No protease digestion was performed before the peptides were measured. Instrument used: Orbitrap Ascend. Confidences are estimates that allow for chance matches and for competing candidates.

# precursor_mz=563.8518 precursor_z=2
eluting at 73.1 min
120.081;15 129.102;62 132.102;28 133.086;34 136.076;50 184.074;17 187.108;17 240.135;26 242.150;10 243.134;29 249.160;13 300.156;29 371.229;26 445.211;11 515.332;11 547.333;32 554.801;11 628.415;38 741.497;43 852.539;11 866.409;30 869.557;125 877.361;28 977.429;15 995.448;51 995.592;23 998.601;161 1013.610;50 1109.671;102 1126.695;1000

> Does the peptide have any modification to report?
No modifications to list.

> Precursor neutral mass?
The calculation (m/z − 1.00728) × 2 returns 1125.689 Da.

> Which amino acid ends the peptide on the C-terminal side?
Residue: leucine or isoleucine (L/I).

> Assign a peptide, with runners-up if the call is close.
KEQLLRVQL (confidence 0.99)

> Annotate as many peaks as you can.
  132.102 y1
  240.135 b2-H2O
  242.150 y2-H2O
  243.134 y2-NH3
  515.332 y4
  628.415 y5
  741.497 y6
  852.539 y7-NH3
  869.557 y7
  995.592 b8
  998.601 y8
  1126.695 precursor

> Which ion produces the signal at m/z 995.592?
m/z 995.592 is b8: the first 8 residues (KEQLLRVQ), charge 1+.

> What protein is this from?
General vesicular transport factor p115 (USO1, O60763), residues 455 to 463.

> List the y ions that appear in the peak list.
y1, y4, y5, y6, y7 and y8.

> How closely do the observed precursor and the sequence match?
Calculated m/z: 563.8508; error: +1.8 ppm.